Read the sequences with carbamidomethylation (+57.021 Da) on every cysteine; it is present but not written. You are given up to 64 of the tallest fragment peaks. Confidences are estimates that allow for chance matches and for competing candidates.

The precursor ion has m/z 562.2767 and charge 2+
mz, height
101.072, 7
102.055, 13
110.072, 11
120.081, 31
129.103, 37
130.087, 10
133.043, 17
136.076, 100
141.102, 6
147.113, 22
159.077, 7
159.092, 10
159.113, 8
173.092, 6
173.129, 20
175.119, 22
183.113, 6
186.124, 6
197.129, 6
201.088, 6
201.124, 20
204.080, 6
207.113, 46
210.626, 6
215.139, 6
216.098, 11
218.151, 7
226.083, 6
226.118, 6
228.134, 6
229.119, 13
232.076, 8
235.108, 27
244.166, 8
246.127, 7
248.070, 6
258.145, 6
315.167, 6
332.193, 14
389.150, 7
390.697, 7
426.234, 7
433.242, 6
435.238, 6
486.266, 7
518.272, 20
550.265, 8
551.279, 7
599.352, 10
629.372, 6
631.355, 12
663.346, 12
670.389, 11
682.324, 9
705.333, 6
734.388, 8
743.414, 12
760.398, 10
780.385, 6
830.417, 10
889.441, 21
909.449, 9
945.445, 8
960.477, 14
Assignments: 147.113 is y1 +K, 218.151 is y2 +A, 332.193 is y3 +N, 518.272 is y4 +W, 631.355 is y5 +I, 760.398 is y6 +E, 889.441 is y7 +E, 960.477 is y8 +A, 235.108 is b2 +YA, 129.103 is y1-H2O, 130.087 is y1-NH3, 201.124 is y2-NH3, 315.167 is y3-NH3, 207.113 is a2, 173.092 is int AE-CO, 201.088 is int AE, 102.055 is imm(E), 136.076 is imm(Y), 159.092 is imm(W)
Proposed sequence: YAEEIWNAK [almost certain]
Modifications: none
Monoisotopic mass: 1122.5346 Da
Bond coverage: 8 of 8
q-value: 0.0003
Source protein: Alpha-1,4 glucan phosphorylase (LOC116296092, A0A6P8HU41)
Position in protein: 824-832
Observed mass: 1122.539 Da
Stretches of unproven order: none

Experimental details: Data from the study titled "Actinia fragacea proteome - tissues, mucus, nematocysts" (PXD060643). Sample organism: Actinia fragacea. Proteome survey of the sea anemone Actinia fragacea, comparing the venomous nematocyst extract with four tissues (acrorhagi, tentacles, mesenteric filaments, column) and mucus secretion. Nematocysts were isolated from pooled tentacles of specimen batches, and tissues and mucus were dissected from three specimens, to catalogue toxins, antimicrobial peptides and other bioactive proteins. Conditions of this sample: extract: SDT buffer protein extract, trypsin digest. Digested with trypsin. Which instrument and fragmentation? Q Exactive HF and HCD.